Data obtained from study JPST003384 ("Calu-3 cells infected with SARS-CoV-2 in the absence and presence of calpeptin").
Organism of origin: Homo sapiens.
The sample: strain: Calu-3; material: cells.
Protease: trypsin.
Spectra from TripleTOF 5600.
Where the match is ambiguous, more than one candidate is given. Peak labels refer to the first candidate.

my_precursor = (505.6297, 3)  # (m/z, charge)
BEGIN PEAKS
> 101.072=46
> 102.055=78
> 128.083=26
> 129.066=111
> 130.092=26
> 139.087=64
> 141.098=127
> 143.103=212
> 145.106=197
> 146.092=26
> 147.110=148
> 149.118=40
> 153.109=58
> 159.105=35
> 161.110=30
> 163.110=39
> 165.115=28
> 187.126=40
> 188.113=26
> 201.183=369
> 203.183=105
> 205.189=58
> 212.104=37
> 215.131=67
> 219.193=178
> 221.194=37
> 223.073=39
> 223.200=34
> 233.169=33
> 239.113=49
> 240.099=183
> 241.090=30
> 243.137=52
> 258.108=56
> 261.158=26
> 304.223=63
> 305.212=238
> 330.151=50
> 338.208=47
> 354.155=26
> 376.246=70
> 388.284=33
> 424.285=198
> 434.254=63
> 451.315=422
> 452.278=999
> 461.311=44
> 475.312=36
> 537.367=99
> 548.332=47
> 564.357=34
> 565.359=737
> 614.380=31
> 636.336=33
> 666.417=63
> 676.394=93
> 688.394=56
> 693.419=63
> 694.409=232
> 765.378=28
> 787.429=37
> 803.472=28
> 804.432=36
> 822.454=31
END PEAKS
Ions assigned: imm. E 102.055 | internal EQ-H2O 240.099 | internal EQ 258.108 | tag ion 305.212 | a1 424.285 | y1 451.315 | b1 452.278 | a2 537.367 | y2-NH3 548.332 | b2 565.359 | a3 666.417 | b3-H2O 676.394 | y3 693.419 | b3 694.409 | y4-NH3 804.432 | b4 822.454
Top hit: (itraq8)-FLEQQNK(itraq8)
Assignment confidence: 0.60